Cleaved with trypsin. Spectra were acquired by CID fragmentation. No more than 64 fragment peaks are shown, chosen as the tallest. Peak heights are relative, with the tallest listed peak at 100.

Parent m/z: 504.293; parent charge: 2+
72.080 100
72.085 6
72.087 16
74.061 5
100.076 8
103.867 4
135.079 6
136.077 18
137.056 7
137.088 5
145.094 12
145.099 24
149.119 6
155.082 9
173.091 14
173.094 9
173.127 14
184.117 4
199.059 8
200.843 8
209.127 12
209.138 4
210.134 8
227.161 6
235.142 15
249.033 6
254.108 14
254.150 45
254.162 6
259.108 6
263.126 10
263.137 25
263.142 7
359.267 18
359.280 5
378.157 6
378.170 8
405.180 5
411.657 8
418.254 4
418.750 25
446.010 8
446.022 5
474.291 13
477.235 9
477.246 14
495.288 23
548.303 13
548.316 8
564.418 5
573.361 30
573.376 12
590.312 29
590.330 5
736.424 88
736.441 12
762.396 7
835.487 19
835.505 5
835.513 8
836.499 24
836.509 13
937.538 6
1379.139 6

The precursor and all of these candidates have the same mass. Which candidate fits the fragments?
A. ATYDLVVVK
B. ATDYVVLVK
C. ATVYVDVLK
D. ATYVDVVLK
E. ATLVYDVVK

C
The b and y ion matches total 4 for A, 5 for B, 7 for C, 5 for D and 5 for E.

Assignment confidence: 0.99
Ion assignments:
72.08  Imm-V
74.06  Imm-T
136.08  Imm-Y
145.10  a2
155.08  b2-H2O
173.09  b2
235.14  internal-VY-CO
254.15  b3-H2O
263.14  internal-VY
359.27  y3
418.25  y7++
474.29  y4
477.24  internal-VYVD
495.29  p-H2O++
573.36  y5
736.42  y6
835.49  y7